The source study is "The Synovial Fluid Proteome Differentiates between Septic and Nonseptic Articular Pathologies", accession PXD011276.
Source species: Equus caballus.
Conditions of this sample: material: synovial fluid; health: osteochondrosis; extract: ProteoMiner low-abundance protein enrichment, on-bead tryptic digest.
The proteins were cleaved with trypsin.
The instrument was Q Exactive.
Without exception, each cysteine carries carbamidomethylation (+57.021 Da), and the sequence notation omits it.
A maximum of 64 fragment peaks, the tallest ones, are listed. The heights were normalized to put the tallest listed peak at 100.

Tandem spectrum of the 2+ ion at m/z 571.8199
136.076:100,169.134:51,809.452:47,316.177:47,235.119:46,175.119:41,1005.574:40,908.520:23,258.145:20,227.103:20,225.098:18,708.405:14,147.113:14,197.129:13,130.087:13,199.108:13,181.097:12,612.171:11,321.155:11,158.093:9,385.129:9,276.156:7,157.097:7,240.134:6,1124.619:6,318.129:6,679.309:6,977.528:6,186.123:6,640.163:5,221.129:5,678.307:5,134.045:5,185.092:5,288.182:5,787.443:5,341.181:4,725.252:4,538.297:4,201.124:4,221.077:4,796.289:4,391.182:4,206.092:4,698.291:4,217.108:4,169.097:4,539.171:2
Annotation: 175.119 is y1 +R | 538.297 is y4 +SLY | 708.405 is y6 +GL | 809.452 is y7 +T | 908.520 is y8 +V | 1005.574 is y9 +P | 235.119 is b2 +HP | 158.093 is y1-NH3 | 321.155 is y2-NH3 | 217.108 is b2-H2O | 316.177 is b3-H2O | 787.443 is b8-H2O | 169.134 is internal PV-CO | 197.129 is internal PV | 201.124 is internal VT | 240.134 is internal VTG-H2O | 258.145 is internal VTG | 136.076 is imm Y
Putative IDs:
1) HPVTGLSLYR, probability 0.99
Elemental formula: C52H83N15O14
Protein match: Transferrin receptor protein 1 (TFRC, Q2V905)
Residues: 522-531
Protein's organism: Equus caballus
Measured neutral mass: 1141.625 Da
Order not fixed by the main ion series: G5-L6, S7-Y9